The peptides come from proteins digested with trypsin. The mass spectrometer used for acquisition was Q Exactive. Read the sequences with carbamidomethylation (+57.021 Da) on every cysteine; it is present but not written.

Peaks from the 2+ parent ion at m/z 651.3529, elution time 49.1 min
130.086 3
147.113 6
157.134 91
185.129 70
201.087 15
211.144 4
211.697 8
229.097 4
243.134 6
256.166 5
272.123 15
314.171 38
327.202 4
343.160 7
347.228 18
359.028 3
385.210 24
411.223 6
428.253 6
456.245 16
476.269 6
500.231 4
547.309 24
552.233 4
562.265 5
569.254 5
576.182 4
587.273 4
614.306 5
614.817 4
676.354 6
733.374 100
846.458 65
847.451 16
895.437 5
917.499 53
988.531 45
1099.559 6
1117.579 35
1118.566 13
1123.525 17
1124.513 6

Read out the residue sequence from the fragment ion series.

The precursor ion (m/z 651.3529, charge 2+) has a neutral mass of 1300.691 Da.

y ions read from the C-terminal end; the starting point is water plus a proton (19.018):
y1 147.113: +128.095 = K
y3 347.228: +200.115 = possibly L/I + S, or T + V (order not shown)
y4 476.269: +129.041 = E
y5 547.309: +71.040 = A
y6 676.354: +129.045 = E
y7 733.374: +57.020 = G
y8 846.458: +113.084 = L/I
y9 917.499: +71.041 = A
y10 988.531: +71.032 = A
y11 1117.579: +129.048 = E
Delta (MH+ - last y): 184.12 = possibly A + L/I (order not shown)

b series read N-terminus first; origin at a proton (1.007):
b2 185.129: +184.122 = possibly A + L/I (order not shown)
b3 314.171: +129.042 = E
b4 385.210: +71.039 = A
b5 456.245: +71.035 = A

So far the sequence reads [184.122]EAALGEAE[200.115]K, with masses in place of the unread parts. L = Leu or Ile.

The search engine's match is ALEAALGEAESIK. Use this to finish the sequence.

184.122 = AL (calculated 184.121)
200.115 = SI (calculated 200.116)
Whole peptide: calculated 1300.687 Da, measured 1300.691.

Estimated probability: 0.99
Annotated peaks: 130.086 (y1-NH3), 147.113 (y1), 157.134 (a2), 185.129 (b2), 201.087 (internal-EA), 243.134 (internal-LE), 256.166 (internal-AAL), 272.123 (internal-EAA), 314.171 (b3), 347.228 (y3), 385.210 (b4), 428.253 (a5), 456.245 (b5), 476.269 (y4), 547.309 (y5), 676.354 (y6), 733.374 (y7), 846.458 (y8), 917.499 (y9), 988.531 (y10), 1099.559 (y11-H2O), 1117.579 (y11)